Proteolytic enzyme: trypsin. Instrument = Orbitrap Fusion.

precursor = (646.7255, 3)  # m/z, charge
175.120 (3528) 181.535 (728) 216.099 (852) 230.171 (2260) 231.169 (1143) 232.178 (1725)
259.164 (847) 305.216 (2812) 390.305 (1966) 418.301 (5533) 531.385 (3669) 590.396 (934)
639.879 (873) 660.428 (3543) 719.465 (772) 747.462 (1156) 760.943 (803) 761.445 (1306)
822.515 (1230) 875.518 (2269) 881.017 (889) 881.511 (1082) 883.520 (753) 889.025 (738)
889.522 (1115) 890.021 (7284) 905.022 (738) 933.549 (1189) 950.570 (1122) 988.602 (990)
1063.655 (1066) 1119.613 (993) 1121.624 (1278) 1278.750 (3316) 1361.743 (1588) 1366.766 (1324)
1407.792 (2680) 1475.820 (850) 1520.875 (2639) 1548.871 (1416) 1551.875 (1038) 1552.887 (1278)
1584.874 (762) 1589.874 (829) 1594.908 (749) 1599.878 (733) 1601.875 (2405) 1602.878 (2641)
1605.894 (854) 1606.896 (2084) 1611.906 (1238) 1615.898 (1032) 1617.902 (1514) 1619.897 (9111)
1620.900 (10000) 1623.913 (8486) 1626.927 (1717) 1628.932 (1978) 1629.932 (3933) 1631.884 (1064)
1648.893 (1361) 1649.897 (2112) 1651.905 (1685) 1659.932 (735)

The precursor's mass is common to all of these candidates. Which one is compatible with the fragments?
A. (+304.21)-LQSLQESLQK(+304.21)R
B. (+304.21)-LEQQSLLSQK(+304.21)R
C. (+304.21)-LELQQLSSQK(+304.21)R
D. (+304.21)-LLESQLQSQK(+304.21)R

D.

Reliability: 99%
Ions assigned:
- b(1), 418.301
- b(2), 531.385
- b(3), 660.428
- y(1), 175.120
- y(8), 1278.750
- whole tag, 305.216
- y(9), 1407.792
- y(10), 1520.875
- b(5), 875.518
- a(1), 390.305
- y(10) 2+ 13C, 761.445
- y(4), 822.515
- y(5)-NH3, 933.549
- b(4), 747.462
- y(5), 950.570
- y(6), 1063.655
- b(6), 988.602
- y(2)-NH3, 590.396
- y(8) 2+, 639.879
- y(10) 2+, 760.943
- a(4), 719.465